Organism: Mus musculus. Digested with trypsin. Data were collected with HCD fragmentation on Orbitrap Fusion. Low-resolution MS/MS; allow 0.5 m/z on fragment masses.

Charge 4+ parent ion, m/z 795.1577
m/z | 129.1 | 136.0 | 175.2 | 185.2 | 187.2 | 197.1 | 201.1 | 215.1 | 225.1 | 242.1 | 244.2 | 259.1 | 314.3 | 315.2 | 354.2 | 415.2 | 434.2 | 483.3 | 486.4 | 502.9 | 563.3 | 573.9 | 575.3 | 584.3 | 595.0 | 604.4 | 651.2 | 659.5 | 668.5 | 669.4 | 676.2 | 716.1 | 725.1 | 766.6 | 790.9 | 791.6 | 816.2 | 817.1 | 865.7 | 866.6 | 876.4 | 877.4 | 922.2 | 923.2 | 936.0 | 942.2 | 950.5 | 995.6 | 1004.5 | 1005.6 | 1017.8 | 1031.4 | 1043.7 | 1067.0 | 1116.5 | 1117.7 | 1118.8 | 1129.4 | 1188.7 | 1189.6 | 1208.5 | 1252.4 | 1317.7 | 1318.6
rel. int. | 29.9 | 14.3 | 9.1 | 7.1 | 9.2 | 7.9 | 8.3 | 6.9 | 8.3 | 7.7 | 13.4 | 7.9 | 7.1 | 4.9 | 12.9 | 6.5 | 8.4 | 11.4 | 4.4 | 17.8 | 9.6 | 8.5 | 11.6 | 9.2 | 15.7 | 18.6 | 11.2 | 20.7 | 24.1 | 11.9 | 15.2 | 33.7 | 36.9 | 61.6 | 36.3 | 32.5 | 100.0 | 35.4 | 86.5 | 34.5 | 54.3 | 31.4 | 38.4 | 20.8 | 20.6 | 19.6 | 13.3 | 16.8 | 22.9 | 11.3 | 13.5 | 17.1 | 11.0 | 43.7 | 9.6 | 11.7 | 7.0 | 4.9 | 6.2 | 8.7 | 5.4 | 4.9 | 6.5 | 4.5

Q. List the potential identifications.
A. (-17.03)-QLEETQHDKDQLVVTIEALKAELEQMR
Estimated probability: 0.99

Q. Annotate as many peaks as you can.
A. 816.2 is y14++, 865.7 is y15++ or y22+++, 766.6 is y13++, 876.4 is y7, 922.2 is y16++, 725.1 is b12++, 790.9 is prec-H2O++++, 716.1 is y12++, 877.4 is y7 isotope, 668.5 is b11++, 1004.5 is y8, 659.5 is y11++ or b11-H2O++, 942.2 is y24+++, 604.4 is b10++, 502.9 is y8++, 1031.4 is b18++, 995.6 is b17++, 595.0 is y10++, 676.2 is y5, 354.2 is b3, 1117.7 is y9, 483.3 is b4, 1005.6 is y8 isotope, 1043.7 is y18++, 563.3 is y4, 584.3 is b5, 175.2 is y1, 1189.6 is b10-H2O, 434.2 is y3, 225.1 is b2, 197.1 is a2, 242.1 is b4++, 1118.8 is y9 isotope, 1317.7 is y11, 1188.7 is y10

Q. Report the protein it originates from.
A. Liprin-alpha 1 (Ppfia1, B8QI33), residues 513 to 539.